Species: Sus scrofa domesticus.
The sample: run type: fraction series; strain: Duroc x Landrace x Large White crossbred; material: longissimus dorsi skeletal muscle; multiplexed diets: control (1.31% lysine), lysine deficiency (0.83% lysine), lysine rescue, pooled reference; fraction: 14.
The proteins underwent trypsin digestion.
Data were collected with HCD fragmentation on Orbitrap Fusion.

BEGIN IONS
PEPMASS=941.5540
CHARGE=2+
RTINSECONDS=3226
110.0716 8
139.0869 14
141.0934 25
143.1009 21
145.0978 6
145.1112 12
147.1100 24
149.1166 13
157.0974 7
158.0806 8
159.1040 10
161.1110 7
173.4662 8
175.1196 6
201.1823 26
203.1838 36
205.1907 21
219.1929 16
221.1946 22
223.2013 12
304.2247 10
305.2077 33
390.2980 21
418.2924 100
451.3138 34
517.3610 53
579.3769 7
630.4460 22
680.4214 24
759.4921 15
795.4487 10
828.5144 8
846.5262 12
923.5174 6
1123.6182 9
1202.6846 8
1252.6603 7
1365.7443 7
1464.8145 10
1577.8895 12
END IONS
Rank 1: [+304.2054]-IVIESLQDTQK[+304.2054]
Probability correct: 0.99
Next best: none
Modified residues: an iTRAQ 8-plex tag on the N-terminus and an iTRAQ 8-plex tag on K11
Error: -5.2 ppm
Share of listed intensity explained: 50%
Observed mass: 1881.093 Da
Peak identities:
451.3138,y1
579.3769,y2
680.4214,y3
795.4487,y4
923.5174,y5
1123.6182,y7
1252.6603,y8
1365.7443,y9
1464.8145,y10
418.2924,b1
517.3610,b2
630.4460,b3
759.4921,b4
846.5262,b5
1202.6846,b8
828.5144,b5-H2O
390.2980,a1